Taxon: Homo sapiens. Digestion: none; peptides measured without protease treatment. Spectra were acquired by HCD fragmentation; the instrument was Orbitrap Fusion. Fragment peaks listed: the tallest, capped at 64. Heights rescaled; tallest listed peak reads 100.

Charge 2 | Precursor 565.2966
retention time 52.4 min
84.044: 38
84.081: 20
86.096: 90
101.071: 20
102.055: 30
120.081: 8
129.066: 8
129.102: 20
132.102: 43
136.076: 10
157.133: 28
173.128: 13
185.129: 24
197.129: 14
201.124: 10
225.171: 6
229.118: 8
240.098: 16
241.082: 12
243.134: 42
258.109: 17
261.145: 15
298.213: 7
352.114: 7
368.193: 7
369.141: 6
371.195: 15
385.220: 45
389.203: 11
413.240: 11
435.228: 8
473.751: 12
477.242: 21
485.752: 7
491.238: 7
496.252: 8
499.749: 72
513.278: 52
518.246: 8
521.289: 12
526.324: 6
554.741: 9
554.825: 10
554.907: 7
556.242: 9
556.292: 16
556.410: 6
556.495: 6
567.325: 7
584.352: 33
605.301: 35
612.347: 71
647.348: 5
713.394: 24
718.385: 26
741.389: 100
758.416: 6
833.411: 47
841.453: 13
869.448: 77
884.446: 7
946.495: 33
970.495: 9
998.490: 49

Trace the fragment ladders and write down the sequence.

With a charge of 2+, the precursor at m/z 565.2966 amounts to 1128.579 Da as a neutral molecule.

With water plus a proton (19.018) as the starting point, the y ladder from the C-terminus reads:
y1 132.102: +113.084 = L/I
y2 261.145: +129.043 = E
y3 389.203: +128.058 = Q
y4 518.246: +129.043 = E
Mass difference, last y ion to MH+: 611.34 = a stretch of undetermined residues

b ions in order from the N-terminus, measured from a proton (1.007):
b 385.220: +384.213 = a stretch of undetermined residues
b 513.278: +128.058 = Q
b 612.347: +99.069 = V
b 741.389: +129.042 = E
b 869.448: +128.059 = Q
b 998.490: +129.042 = E
What remains between the final b ion and the whole peptide (MH+, less water)? 113.09 = L/I

From these steps alone: [gap 384.213]QVEQEL. Each L may be isoleucine.

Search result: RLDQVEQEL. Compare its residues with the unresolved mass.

Gap 384.213 -> RLD (384.212)
Calculated mass 1128.578 Da; observed 1128.579 Da.

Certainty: 0.99
Ions assigned:
Imm-E-H2O: 84.044
Imm-L/I: 86.096
Imm-Q: 101.071
Imm-E: 102.055
y1: 132.102
internal-LD-CO: 201.124
internal-LD: 229.118
internal-EQ-H2O: 240.098
y2-H2O: 243.134
internal-EQ: 258.109
y2: 261.145
b3-NH3: 368.193
b6 2+: 371.195
b3: 385.220
y3: 389.203
b7 2+: 435.228
b8-NH3 2+: 491.238
b4-NH3: 496.252
b8 2+: 499.749
b4: 513.278
y4: 518.246
precursor-H2O 2+: 556.292
a5: 584.352
b5: 612.347
a6: 713.394
b6: 741.389
a7: 841.453
b7: 869.448
a8: 970.495
b8: 998.490
Probable second peptide in the scan: ALLDIQSSGRA (2+), giving b2 185.129, b3 298.213, b4 413.240, y5 477.242, b5 526.324, y6 605.301, y7 718.385, y8 833.411, y9 946.495